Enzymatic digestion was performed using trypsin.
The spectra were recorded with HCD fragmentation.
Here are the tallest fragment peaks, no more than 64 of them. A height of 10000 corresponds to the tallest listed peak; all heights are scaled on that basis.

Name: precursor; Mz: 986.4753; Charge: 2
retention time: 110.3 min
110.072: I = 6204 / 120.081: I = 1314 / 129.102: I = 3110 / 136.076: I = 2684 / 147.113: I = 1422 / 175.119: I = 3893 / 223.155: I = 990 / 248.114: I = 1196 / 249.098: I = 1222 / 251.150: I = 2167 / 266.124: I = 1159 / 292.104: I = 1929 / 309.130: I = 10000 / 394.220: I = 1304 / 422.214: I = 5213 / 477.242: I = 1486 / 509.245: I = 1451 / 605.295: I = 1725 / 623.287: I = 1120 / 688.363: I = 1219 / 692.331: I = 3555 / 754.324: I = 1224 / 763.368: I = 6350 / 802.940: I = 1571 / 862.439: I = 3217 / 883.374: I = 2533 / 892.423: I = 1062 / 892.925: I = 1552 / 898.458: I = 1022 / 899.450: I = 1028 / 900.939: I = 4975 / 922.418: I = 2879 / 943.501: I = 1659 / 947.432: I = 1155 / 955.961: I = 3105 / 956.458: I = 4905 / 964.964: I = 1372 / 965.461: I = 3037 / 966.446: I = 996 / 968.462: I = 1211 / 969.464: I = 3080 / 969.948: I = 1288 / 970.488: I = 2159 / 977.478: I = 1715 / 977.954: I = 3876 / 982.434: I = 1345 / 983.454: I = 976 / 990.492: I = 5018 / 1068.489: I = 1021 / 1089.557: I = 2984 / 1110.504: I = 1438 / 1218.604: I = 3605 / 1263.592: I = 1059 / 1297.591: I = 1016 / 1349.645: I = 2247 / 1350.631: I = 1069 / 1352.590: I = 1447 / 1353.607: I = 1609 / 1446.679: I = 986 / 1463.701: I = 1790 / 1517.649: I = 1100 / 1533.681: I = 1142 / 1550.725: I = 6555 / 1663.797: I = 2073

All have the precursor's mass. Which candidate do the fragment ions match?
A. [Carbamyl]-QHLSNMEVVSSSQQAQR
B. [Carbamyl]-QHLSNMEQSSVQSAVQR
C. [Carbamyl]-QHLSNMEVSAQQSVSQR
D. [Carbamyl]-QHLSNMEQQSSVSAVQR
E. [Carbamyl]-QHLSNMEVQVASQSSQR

Option E. In terms of matched b and y ions, the counts are 16 for A, 15 for B, 16 for C, 14 for D and 22 for E.

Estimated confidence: high
Interpreted peaks:
imm. H	110.07
y1	175.12
int. HL-CO	223.16
int. HL	251.15
b2-NH3	292.10
b2	309.13
a3	394.22
b3	422.21
y4	477.24
b4	509.25
y5	605.30
b5	623.29
y6	692.33
b6	754.32
y7	763.37
y8	862.44
b7	883.37
y16-NH3++	892.42
y16-NH3++ M+1	892.93
y16++	900.94
precursor-H2O++	977.48
precursor-NH3++	977.95
b8	982.43
y9	990.49
y10	1089.56
b9	1110.50
y11	1218.60
b11-NH3	1263.59
y12	1349.65
b12-NH3	1350.63
y13-NH3	1446.68
y13	1463.70
y14-NH3	1533.68
y14	1550.73
y15	1663.80